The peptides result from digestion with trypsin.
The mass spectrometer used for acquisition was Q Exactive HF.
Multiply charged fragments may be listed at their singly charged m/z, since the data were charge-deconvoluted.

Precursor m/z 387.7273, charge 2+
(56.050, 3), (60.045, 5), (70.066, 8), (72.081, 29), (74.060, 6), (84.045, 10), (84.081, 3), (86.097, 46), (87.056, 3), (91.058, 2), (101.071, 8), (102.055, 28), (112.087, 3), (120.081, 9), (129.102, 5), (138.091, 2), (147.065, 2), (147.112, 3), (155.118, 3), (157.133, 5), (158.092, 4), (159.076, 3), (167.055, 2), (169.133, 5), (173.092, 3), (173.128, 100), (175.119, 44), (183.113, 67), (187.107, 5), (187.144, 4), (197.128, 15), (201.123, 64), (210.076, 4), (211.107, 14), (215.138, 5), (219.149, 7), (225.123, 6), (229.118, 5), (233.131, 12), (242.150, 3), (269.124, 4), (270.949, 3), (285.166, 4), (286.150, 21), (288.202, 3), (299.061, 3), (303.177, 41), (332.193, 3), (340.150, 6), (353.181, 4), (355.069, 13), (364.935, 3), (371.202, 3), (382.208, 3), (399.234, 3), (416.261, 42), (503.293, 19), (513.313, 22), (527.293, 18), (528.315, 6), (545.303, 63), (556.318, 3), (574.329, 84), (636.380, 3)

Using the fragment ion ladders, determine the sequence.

For precursor m/z 387.7273 and charge 2+: neutral mass 773.440 Da.

Reading the y ions from the C-terminus, with water plus a proton (19.018) as the start:
y1 175.119: +156.101 = R
y2 288.202: +113.083 = L/I
y3 416.261: +128.059 = Q
y4 503.293: +87.032 = S
y5 574.329: +71.036 = A
How far from the last y ion to MH+? 200.12 = possibly L/I + S, or T + V (order not shown)

That gives [200.12 Da]ASQLR; these steps do not settle the rest. Read L as L or I.

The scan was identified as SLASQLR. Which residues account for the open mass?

200.12: SL, 200.116 by calculation
The peptide's calculated mass is 773.440 Da.

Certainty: confident, 99%
Matched peaks:
y1: 175.119
y2: 288.202
y3: 416.261
y4: 503.293
y5: 574.329
b2: 201.123
y1-NH3: 158.092
y3-NH3: 399.234
y5-H2O: 556.318
b2-H2O: 183.113
a1: 60.045
a2: 173.128
internal AS: 159.076
internal QL: 242.150
immonium Q-NH3: 84.045
immonium L/I: 86.097
immonium Q: 101.071
immonium R-NH3: 112.087